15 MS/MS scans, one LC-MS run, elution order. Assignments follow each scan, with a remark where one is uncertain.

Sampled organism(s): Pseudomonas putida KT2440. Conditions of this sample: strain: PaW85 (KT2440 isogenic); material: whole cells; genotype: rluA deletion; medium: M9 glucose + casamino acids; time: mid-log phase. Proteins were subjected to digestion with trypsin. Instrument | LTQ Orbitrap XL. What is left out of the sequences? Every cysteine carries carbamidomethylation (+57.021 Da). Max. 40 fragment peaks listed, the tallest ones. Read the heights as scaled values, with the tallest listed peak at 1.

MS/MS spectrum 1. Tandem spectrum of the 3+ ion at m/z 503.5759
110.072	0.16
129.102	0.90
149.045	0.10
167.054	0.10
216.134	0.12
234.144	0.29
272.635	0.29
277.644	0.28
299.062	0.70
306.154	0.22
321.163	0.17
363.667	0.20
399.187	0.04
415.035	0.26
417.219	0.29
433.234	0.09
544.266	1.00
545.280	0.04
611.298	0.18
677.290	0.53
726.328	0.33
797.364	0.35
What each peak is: 417.219 [y4] | 277.644 [y5^2] | 611.298 [y6] | 306.154 [y6^2] | 726.328 [y7] | 363.667 [y7^2] | 797.364 [y8] | 399.187 [y8^2] | 544.266 [b4] | 272.635 [b4^2] | 321.163 [b5^2] | 110.072 [imm(H)]
Sequence: RMQQPAAN[+0.9840]GHGNAR
How sure: 99%
Could also be: none
From protein: Carboxylesterase (estC, Q88NS7)
Precursor neutral mass: 1507.706 Da

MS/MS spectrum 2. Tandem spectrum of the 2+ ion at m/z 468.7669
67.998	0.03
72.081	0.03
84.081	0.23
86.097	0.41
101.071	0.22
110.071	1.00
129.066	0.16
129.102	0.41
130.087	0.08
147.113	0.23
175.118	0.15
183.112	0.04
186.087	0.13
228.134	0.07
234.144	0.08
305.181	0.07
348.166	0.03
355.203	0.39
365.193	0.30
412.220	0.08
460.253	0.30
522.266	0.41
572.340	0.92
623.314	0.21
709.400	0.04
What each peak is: 147.113 [y1] | 234.144 [y2] | 305.181 [y3] | 572.340 [y6] | 709.400 [y7] | 355.203 [y7^2] | 412.220 [y8^2] | 228.134 [b2] | 365.193 [b3] | 129.102 [y1-H2O] | 130.087 [y1-NH3] | 348.166 [b3-NH3] | 460.253 [parent-NH3^2] | 72.081 [imm(V)] | 84.081 [imm(K-NH3)] | 86.097 [imm(L/I)] | 110.071 [imm(H)]
Sequence: LNHPAVASK
How sure: 99%
Could also be: none
From protein: Phosphoribosylformylglycinamidine synthase (purL, Q88P16)
Precursor neutral mass: 935.519 Da
Peptide ends: one end was not made by the enzyme

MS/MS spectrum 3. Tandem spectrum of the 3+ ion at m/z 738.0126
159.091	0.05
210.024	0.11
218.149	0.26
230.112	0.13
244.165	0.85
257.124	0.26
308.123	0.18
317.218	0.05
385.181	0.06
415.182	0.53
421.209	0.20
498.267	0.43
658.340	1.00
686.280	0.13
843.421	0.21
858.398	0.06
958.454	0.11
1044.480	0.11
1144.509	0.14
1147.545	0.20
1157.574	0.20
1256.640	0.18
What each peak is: 244.165 [y2] | 658.340 [y6] | 843.421 [y8] | 958.454 [y9] | 1144.509 [y11] | 257.124 [b3] | 385.181 [b4] | 498.267 [b5] | 415.182 [internal PTTD]
Sequence: AGQQLPEGMGVDADGQPTTDPK
How sure: 50%
Could also be: AGQQLPEGMGVDANGEPTTDPK (35%)
Precursor neutral mass: 2211.016 Da

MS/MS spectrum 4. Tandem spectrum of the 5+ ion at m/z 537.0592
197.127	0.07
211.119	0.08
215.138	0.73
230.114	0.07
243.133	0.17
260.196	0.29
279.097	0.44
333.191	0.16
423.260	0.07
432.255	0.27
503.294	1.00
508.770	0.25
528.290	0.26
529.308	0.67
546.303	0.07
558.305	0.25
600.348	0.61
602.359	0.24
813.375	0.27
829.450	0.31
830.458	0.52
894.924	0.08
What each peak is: no ion series assigned
Sequence: none found
Precursor neutral mass: 2680.260 Da

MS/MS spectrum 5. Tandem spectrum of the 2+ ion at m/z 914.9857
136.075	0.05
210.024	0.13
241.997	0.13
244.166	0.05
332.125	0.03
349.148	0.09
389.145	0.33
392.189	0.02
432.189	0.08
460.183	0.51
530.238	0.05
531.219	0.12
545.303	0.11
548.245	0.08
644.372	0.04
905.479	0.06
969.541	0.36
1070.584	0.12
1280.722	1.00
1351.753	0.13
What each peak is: 545.303 [y5] | 644.372 [y6] | 969.541 [y9] | 1070.584 [y10] | 1280.722 [y12] | 1351.753 [y13] | 349.148 [b3] | 548.245 [b6] | 332.125 [b3-NH3] | 389.145 [b4-NH3] | 460.183 [b5-NH3] | 530.238 [b6-H2O] | 531.219 [b6-NH3] | 905.479 [parent-H2O^2] | 136.075 [imm(Y)]
Sequence: QGYGAAPLTPEVVAAQQK selected as M+1
How sure: 90%
Could also be: none
From protein: Putative aliphatic sulfonates-binding protein (ssuA, Q88R96)
Precursor neutral mass: 1827.957 Da (M+1 peak)

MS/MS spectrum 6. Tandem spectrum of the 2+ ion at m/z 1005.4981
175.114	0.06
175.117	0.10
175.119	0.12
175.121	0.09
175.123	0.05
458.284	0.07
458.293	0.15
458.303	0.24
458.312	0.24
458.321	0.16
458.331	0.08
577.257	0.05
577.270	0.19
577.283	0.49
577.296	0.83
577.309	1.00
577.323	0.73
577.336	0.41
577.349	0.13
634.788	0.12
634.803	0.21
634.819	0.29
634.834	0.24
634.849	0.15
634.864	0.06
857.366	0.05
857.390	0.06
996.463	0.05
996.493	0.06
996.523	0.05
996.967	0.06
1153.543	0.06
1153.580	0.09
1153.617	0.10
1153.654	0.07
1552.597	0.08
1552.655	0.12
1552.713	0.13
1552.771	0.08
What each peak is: 175.119 [y1] | 458.312 [y4] | 1153.617 [y9] | 577.309 [y9^2] | 634.819 [y10^2] | 857.390 [b8] | 1552.713 [b13] | 996.493 [parent-H2O^2]
Sequence: ALAELEDN[+0.9840]FRYNDAVIR
How sure: 75%
Could also be: anything else (25%)
Precursor neutral mass: 2008.982 Da

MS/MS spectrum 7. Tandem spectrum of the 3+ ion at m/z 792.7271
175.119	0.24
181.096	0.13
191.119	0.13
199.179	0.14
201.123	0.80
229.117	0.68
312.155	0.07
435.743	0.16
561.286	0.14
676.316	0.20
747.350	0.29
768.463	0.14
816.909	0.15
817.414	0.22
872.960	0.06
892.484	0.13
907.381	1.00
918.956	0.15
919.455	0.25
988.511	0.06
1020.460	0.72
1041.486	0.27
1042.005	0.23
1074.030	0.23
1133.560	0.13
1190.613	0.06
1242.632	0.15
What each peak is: 561.286 [y5] | 676.316 [y6] | 747.350 [y7] | 907.381 [y8] | 1020.460 [y9] | 1133.560 [y10] | 1074.030 [y20^2] | 229.117 [b2] | 1242.632 [b12] | 312.155 [b3-H2O] | 201.123 [a2]
Sequence: EVTMELGGKSPLIICADADLDK selected as M+1
How sure: 90%
Could also be: none
From protein: Betaine aldehyde dehydrogenase (betB, Q88CW7)
Precursor neutral mass: 2375.159 Da (M+1 peak)

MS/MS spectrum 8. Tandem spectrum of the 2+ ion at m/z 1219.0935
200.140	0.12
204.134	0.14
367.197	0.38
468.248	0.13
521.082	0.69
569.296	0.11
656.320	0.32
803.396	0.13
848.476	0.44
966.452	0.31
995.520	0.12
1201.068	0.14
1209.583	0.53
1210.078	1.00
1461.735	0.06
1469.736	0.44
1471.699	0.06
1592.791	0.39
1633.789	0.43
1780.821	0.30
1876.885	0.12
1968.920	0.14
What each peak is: 204.134 [y2] | 367.197 [y3] | 468.248 [y4] | 569.296 [y5] | 656.320 [y6] | 803.396 [y7] | 966.452 [y8] | 1592.791 [y13] | 1469.736 [b13] | 200.140 [a2] | 1209.583 [parent-NH3^2] | 1210.078 [parent-NH3^2 13C]
Sequence: NLESVQGDERDIIYFSTTYGK selected as M+2
How sure: 90%
Could also be: none
From protein: DNA helicase-related protein (PP_3691, Q88GN0)
Precursor neutral mass: 2436.172 Da (M+2 peak)

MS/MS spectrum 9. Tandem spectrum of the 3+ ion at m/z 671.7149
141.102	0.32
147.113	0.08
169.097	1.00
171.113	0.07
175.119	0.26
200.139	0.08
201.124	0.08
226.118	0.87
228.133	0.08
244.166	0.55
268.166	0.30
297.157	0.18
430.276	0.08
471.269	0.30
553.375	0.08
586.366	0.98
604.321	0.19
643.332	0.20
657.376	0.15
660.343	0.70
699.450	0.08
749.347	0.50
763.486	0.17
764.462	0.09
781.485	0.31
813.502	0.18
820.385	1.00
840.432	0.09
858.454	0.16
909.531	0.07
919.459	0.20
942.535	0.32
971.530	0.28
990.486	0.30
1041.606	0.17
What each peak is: 175.119 [y1] | 430.276 [y4] | 586.366 [y6] | 699.450 [y7] | 813.502 [y8] | 942.535 [y9] | 1041.606 [y10] | 660.343 [b6] | 858.454 [b8] | 971.530 [b9] | 840.432 [b8-H2O]
Sequence: RSVPGYPTIVENLGVLAAR selected as M+1
How sure: 99%
Could also be: none
From protein: Carboxy-S-adenosyl-L-methionine synthase (cmoA, Q88MX7)
Precursor neutral mass: 2012.123 Da (M+1 peak)

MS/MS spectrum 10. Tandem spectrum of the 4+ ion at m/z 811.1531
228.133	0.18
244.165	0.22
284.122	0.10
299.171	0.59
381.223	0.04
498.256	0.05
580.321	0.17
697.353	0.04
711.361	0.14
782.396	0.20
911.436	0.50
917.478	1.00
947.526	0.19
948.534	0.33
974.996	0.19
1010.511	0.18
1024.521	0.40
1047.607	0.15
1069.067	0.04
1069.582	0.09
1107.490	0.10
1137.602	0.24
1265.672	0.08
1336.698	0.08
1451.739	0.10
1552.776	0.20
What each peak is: 244.165 [y2] | 381.223 [y3] | 580.321 [y5] | 711.361 [y6] | 782.396 [y7] | 911.436 [y8] | 1024.521 [y9] | 1137.602 [y10] | 1265.672 [y11] | 1336.698 [y12] | 1451.739 [y13] | 1552.776 [y14] | 917.478 [y17^2] | 974.996 [y18^2] | 1010.511 [y19^2] | 1107.490 [b10] | 228.133 [internal LN] | 284.122 [internal ADP] | 299.171 [internal ALN] | 498.256 [internal PALTD]
Sequence: SGEDEYKALNLADPALTDAQLIEAMAQHPK selected as M+2
How sure: 98%
Could also be: none
From protein: Arsenate reductase (yfgD, Q88MC8)
Precursor neutral mass: 3240.583 Da (M+2 peak)

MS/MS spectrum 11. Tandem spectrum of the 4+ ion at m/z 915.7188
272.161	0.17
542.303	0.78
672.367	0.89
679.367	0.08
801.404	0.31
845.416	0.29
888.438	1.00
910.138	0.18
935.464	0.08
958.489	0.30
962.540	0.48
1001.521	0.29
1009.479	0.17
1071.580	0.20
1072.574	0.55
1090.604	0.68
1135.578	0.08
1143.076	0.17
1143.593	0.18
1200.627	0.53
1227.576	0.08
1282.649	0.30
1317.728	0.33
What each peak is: 672.367 [y6] | 801.404 [y7] | 888.438 [y8] | 1001.521 [y9] | 1072.574 [y10] | 1143.593 [y11] | 1200.627 [y12] | 845.416 [b9] | 958.489 [b10] | 1071.580 [b11] | 272.161 [internal ALS]
Sequence: QFGPSASAVILPEGQSQQTSFANLGAALSEPDTAIR selected as M+1
How sure: 85%
Could also be: anything else (15%)
From protein: Formate-dependent phosphoribosylglycinamide formyltransferase (purT, Q88MW1)
Precursor neutral mass: 3658.846 Da (M+1 peak)

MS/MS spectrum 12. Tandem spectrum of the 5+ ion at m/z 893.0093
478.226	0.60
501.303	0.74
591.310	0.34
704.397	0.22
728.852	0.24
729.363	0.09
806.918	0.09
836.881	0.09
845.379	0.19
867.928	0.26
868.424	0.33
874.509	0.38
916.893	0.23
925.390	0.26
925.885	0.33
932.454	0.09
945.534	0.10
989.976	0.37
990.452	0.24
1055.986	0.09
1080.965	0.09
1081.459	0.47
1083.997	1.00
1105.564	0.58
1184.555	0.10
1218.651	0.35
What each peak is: 501.303 [y5] | 867.928 [y15^2] | 932.454 [y16^2] | 989.976 [y17^2] | 1083.997 [y19^2] | 845.379 [b14^2] | 925.390 [b15^2] | 836.881 [b14-NH3^2] | 916.893 [b15-NH3^2] | 1080.965 [b18-H2O^2] | 1081.459 [b18-NH3^2] | 868.424 [y15^2 13C] | 925.885 [b15^2 13C]
Sequence: QAFEEAIHTHAYQYCIESLGMDEGEIFNMYHEIPSVAK selected as M+3
How sure: 55%
Could also be: anything else (45%)
Precursor neutral mass: 4460.010 Da (M+3 peak)

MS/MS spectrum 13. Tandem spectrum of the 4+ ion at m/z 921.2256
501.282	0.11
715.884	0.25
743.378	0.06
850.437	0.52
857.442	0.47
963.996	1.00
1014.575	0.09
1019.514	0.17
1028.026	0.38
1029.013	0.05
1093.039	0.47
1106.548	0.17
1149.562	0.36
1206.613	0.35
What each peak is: 743.378 [y12^2] | 857.442 [y14^2] | 963.996 [y17^2] | 1028.026 [y18^2] | 1149.562 [y20^2] | 1019.514 [y18-NH3^2]
Sequence: LDDPGKALYSPLLNEQGGVIDDLIVYRTETGYR selected as M+1
How sure: 60%
Could also be: anything else (40%)
Precursor neutral mass: 3680.873 Da (M+1 peak)

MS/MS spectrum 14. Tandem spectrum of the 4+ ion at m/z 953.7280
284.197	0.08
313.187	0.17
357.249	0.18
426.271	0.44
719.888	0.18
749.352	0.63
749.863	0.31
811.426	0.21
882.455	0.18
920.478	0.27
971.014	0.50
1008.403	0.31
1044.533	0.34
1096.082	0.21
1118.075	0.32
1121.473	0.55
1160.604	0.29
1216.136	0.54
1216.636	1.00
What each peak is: 357.249 [y3] | 719.888 [y15^2] | 920.478 [y19^2] | 971.014 [y20^2] | 1044.533 [y21^2] | 1118.075 [y22^2] | 1216.136 [y24^2] | 1216.636 [y24^2 13C]
Sequence: M[+15.9949]LEEQDFDLIEPVFFTTSNVGGQGPNVGKDTAPLK selected as M+2
How sure: 60%
Could also be: anything else (40%)
Precursor neutral mass: 3810.883 Da (M+2 peak)

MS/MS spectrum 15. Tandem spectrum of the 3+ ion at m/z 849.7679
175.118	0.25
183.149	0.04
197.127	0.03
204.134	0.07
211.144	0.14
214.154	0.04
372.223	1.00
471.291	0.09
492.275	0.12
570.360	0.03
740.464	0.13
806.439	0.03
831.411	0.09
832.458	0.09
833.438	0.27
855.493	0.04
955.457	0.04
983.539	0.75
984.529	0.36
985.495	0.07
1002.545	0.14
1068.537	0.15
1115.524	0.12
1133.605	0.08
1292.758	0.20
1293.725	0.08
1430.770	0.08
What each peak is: 204.134 [y2] | 372.223 [y4] | 471.291 [y5] | 570.360 [y6] | 740.464 [y8] | 855.493 [y9] | 1133.605 [y11] | 1430.770 [y14] | 1115.524 [b11] | 492.275 [b5-NH3] | 214.154 [a2] | 183.149 [internal LP-CO] | 197.127 [internal PV] | 211.144 [internal LP]
Sequence: QLPVAASMEGMPSIMFDGIVVPAGK selected as M+2
How sure: 90%
Could also be: none
From protein: Catalase (katE, Q88RL4)
Precursor neutral mass: 2546.282 Da (M+2 peak)